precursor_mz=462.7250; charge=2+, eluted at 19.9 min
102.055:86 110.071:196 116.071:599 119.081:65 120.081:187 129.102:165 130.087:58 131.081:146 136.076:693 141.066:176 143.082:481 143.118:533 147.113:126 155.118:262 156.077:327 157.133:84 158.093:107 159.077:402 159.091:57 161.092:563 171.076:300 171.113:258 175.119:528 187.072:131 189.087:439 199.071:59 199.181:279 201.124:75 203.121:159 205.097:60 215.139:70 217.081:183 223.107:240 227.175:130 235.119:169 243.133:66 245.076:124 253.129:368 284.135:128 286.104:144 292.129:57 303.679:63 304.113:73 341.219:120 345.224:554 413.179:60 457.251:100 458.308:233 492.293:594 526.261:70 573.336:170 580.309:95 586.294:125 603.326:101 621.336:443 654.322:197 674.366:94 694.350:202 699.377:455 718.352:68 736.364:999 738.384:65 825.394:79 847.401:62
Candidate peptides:
  STDEFGLR (0.99)
Chemical formula: C39H61N11O15
Theoretical neutral mass: 923.4349 Da
Precursor mass error: +0.6 ppm
Termini: one end was not made by the enzyme
Labelled peaks: [(175.12, "y1"), (345.22, "y3"), (492.29, "y4"), (621.34, "y5"), (736.36, "y6"), (189.09, "b2"), (304.11, "b3"), (158.09, "y1-NH3"), (603.33, "y5-H2O"), (718.35, "y6-H2O"), (171.08, "b2-H2O"), (286.10, "b3-H2O"), (161.09, "a2"), (102.06, "E immonium"), (120.08, "F immonium")]

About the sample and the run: The material is from Arabidopsis thaliana. The peptides result from digestion with trypsin. Run on LTQ, fragmented with HCD.